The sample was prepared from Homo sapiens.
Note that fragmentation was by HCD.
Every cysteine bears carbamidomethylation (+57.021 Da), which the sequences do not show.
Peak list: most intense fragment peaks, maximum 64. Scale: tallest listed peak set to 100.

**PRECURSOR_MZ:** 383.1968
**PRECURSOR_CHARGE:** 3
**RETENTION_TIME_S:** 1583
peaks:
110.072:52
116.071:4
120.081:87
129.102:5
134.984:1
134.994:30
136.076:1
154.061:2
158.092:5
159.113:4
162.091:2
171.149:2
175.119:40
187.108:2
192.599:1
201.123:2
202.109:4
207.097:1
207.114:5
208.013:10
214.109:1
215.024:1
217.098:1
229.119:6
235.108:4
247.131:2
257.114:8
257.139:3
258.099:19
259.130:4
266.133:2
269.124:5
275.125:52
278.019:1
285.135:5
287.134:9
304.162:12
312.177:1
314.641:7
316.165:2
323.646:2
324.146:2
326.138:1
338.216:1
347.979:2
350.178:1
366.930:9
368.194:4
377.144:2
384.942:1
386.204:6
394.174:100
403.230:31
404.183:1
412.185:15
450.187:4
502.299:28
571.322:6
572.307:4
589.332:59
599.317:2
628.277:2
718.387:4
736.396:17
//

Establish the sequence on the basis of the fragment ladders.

For precursor m/z 383.1968 and charge 3+: neutral mass 1146.569 Da.

y series (read from the C-terminus; start 19.018, water plus a proton):
y1 175.119: +156.101 = R
y2 304.162: +129.043 = E
y3 403.230: +99.068 = V
y4 502.299: +99.069 = V
y5 589.332: +87.033 = S
y6 736.396: +147.064 = F
From the final y ion to the full peptide (MH+): 411.18 = an unread stretch

Start at 1.007 (a proton) and follow the b series from the N-terminus:
b2 275.125: +274.118 = perhaps H + H
b3 412.185: +137.060 = H

These steps get as far as [274.118 Da]HFSVVER, leaving the gaps open.

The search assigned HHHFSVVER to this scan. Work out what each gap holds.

- HH: calculated 274.118, observed 274.118
Peptide mass: 1146.568 Da (calculated).

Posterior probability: 0.99
Peak assignments: y1 = 175.119 | y2 = 304.162 | y3 = 403.230 | y4 = 502.299 | y5 = 589.332 | y6 = 736.396 | b2 = 275.125 | b3 = 412.185 | b5^2 = 323.646 | y1-17 = 158.092 | y2-17 = 287.134 | y3-17 = 386.204 | y5-18 = 571.322 | y5-17 = 572.307 | y6-18 = 718.387 | b2-18 = 257.114 | b3-18 = 394.174 | b5-18 = 628.277 | b5-18^2 = 314.641 | a2 = 247.131 | internal SV-28 = 159.113 | internal SV = 187.108 | internal VE-28 = 201.123 | internal FS-28 = 207.114 | internal FS-18 = 217.098 | internal VE = 229.119 | internal FS = 235.108 | internal HF-28 = 257.139 | internal HF = 285.135 | imm H = 110.072 | imm F = 120.081